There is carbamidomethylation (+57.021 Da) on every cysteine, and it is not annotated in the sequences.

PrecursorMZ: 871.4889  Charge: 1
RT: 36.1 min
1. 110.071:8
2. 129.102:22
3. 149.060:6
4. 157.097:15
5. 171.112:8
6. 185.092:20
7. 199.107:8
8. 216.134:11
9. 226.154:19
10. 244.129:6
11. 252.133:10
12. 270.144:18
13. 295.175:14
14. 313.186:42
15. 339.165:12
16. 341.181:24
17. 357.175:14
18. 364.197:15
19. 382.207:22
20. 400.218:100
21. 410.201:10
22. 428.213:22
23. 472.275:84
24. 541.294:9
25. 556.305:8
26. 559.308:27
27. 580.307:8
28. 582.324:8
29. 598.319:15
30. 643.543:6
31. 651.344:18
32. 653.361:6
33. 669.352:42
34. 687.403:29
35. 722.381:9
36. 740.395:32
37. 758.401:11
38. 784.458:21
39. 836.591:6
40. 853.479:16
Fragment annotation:
a2: 157.097
internal PT-CO: 171.112
b2: 185.092
internal PT: 199.107
internal KS: 216.134
internal PK: 226.154
internal TAA: 244.129
internal PTA-H2O: 252.133
internal PTA: 270.144
b3: 313.186
internal PTAA: 341.181
internal SPTA: 357.175
b4-H2O: 382.207
b4: 400.218
y5: 472.275
y6-H2O: 541.294
y6: 559.308
b6-H2O: 580.307
internal PKSPTA: 582.324
b6: 598.319
b7-H2O: 651.344
b7: 669.352
y7: 687.403
b8-H2O: 722.381
b8: 740.395
y8: 784.458
precursor-H2O: 853.479
Match: SPKSPTAAL
Conf.: 99%
Molecular formula: C38H66N10O13
Precursor mass error: +0.6 ppm
Explained intensity: 81%
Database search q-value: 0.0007
Protein: Centrosomal protein of 55 kDa (CEP55, Q53EZ4)
Protein's organism: Homo sapiens
Observed mass: 870.482 Da
Order taken from the database: P5-T6

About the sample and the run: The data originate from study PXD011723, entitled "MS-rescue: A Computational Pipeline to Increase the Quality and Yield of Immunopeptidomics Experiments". The sample is from Homo sapiens. Sample preparation did not include digestion with a protease. The data come from Orbitrap Fusion Lumos.